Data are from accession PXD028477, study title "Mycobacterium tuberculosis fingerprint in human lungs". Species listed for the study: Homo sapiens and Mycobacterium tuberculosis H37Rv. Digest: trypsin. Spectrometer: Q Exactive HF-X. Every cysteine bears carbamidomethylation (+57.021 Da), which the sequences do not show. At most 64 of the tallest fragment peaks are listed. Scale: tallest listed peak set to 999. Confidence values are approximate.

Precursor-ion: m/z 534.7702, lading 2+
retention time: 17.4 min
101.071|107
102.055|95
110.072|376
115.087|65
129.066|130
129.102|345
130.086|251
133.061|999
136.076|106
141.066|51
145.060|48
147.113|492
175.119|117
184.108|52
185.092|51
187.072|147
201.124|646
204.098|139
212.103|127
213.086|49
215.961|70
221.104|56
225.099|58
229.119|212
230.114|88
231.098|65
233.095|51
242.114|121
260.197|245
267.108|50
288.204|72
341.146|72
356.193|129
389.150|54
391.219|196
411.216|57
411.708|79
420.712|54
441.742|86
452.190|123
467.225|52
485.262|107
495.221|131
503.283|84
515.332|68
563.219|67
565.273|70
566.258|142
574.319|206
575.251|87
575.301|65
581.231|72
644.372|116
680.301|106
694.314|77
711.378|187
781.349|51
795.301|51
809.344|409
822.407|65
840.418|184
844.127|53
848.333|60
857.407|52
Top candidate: DLEHANEIK
Chance of being right: 99%
Modifications: none; Molecular formula: C45H73N13O17; Cleavages seen: 7 of 8; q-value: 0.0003; Residues the ladder does not order: D1-L2
Annotation: 102.055 -> immonium E, 110.072 -> immonium H, 129.102 -> y1-H2O, 130.086 -> y1-NH3, 147.113 -> y1, 201.124 -> a2, 229.119 -> b2, 260.197 -> y2, 267.108 -> internal EH, 356.193 -> y6(2+), 411.708 -> y7-H2O(2+), 420.712 -> y7(2+), 452.190 -> internal EHAN, 467.225 -> a4, 495.221 -> b4, 503.283 -> y4, 566.258 -> b5, 574.319 -> y5, 680.301 -> b6, 711.378 -> y6, 781.349 -> a7, 809.344 -> b7, 822.407 -> y7-H2O, 840.418 -> y7